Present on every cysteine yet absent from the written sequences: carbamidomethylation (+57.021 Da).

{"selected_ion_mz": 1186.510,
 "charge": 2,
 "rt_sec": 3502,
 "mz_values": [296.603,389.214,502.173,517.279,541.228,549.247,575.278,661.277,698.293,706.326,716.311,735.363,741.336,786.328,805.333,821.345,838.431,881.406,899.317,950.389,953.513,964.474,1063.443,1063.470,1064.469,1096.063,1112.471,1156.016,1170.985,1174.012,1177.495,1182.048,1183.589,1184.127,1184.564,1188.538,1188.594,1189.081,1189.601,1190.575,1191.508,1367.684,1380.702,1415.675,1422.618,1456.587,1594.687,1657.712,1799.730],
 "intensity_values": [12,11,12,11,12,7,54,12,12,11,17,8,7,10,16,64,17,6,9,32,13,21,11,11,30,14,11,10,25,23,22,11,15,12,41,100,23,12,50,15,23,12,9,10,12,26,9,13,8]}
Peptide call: NEEELTSLDDYIEN(+0.98)MGENQK
Reliability: strong
Formula: C97H150N24O43S
Intensity explained: 30%
Backbone bonds with an ion: 9 of 19
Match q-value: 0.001
Stretches of unproven order: N1-E4, L5-T6, S7-L8, D9-Y11, G16-E17, N18-K20
Fragment ions: y7 (821.345) | y5 (575.278) | y8 (950.389) | y12 (1456.587) | parent-H2O 2+ (1177.495) | b6 (716.311) | b6-H2O (698.293) | b4 (502.173) | b12 (1422.618) | y9 (1063.470) | y3 (389.214) | y6 (706.326)

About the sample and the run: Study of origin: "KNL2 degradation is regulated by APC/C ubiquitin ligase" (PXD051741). Sample source (organism): Arabidopsis thaliana. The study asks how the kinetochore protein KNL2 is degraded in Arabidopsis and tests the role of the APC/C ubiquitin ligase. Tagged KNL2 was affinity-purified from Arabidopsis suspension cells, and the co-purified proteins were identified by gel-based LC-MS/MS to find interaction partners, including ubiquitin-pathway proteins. Experimental condition: extract: IgG bead affinity purification, in-gel tryptic digest. Digestion: trypsin. The instrument was maXis.